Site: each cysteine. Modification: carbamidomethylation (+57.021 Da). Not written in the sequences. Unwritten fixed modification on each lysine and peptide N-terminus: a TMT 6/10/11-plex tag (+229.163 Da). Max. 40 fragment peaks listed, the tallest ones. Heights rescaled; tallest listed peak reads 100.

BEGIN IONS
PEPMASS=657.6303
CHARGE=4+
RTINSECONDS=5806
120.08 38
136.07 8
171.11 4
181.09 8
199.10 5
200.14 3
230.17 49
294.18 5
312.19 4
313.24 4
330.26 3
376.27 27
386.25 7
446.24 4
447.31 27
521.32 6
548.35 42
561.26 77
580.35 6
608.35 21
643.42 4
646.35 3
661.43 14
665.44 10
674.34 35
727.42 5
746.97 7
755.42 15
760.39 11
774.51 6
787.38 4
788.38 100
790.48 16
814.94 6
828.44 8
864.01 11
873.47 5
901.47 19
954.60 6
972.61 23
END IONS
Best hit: DTDINIFSYKPTLLTAK (99%)
Molecular formula: C113[13C]12H202N23[15N]3O34
Calculated monoisotopic mass: 2626.5190 Da
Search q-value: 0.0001
Protein: Cap-specific mRNA (nucleoside-2'-O-)-methyltransferase 1 (Cmtr1, Q9DBC3)
Location: 563-579
Protein's organism: Mus musculus
Measured neutral mass: 2626.492 Da
Annotated peaks:
376.27: y1 +K
447.31: y2 +A
548.35: y3 +T
661.43: y4 +L
774.51: y5 +L
972.61: y7 +PT
665.44: y8²⁺ +K
746.97: y9²⁺ +Y
790.48: y10²⁺ +S
864.01: y11²⁺ +F
446.24: b2 +DT
561.26: b3 +D
674.34: b4 +I
788.38: b5 +N
901.47: b6 +I
828.44: b10²⁺
643.42: y4-H2O
954.60: y7-H2O
646.35: a4
760.39: a5
873.47: a6
171.11: internal-PT-CO
181.09: internal-PT-H2O
199.10: internal-PT
294.18: internal-PTL-H2O
312.19: internal-PTL
521.32: internal-YK
608.35: internal-SYK
755.42: internal-FSYK
120.08: immonium F
136.07: immonium Y
230.17: intact tag

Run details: Sample origin: Mus musculus. Sample details: run type: fraction series; material: striatum; mixed conditions: vehicle + L-dopa and sitagliptin + L-dopa; fraction: fraction 01. Peptides were generated by digestion with trypsin. These are HCD spectra acquired on Orbitrap Exploris 240.